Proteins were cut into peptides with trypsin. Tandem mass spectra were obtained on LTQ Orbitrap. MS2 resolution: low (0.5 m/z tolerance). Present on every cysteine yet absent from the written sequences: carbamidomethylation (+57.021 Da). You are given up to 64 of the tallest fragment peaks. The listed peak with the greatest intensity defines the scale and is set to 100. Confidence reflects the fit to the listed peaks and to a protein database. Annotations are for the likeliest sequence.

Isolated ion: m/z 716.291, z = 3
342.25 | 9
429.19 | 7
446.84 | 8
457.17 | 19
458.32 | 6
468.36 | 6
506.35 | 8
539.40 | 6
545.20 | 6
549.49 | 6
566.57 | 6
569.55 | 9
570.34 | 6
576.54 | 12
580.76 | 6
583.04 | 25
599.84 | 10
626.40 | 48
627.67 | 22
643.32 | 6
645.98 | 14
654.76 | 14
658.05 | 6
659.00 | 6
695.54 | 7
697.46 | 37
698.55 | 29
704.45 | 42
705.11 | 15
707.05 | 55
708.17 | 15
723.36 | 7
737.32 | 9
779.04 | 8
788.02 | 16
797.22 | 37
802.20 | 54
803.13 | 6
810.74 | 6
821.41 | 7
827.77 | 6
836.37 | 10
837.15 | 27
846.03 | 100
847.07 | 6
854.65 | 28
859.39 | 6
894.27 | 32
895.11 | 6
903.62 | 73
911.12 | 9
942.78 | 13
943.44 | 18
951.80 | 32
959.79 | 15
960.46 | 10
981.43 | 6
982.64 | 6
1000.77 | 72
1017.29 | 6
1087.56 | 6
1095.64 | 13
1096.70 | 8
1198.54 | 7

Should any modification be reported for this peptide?
Yes, it carries phosphorylation on S16.

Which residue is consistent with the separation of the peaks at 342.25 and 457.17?
Gap of 114.92 observed, consistent with residue mass 115.03 for aspartate (D).

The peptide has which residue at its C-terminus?
E, glutamate.

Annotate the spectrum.
y14(2+) = 846.03, y15(2+) = 903.62, b18(2+) = 1000.77, b15(2+) = 802.20, y18(3+) = 697.46, y13(2+) = 797.22, b18-H3PO4(2+) = 951.80, b17-H3PO4(2+) or y15-H2O(2+) = 894.27, y15-H3PO4(2+) = 854.65, b5 = 457.17, y16(2+) = 959.79, b13-H2O(2+) = 654.76, b17(2+) = 942.78, b16-H3PO4(2+) = 836.37, b12(2+) = 599.84, b14(2+) = 737.32, y9(2+) = 569.55, y16-H3PO4(2+) = 911.12, b4 = 342.25, b12 = 1198.54, y6 = 821.41, y6-H3PO4 = 723.36, y4 = 545.20, b11(2+) = 549.49, b5 isotope = 458.32

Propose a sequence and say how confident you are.
GGNIDPHATFSTKFES(ph)DDE
Estimated confidence: almost certain, 98%

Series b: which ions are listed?
b4, b5, b11, b12, b14, b15, b17 and b18.

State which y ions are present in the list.
y4, y6, y9, y13, y14, y15, y16 and y18.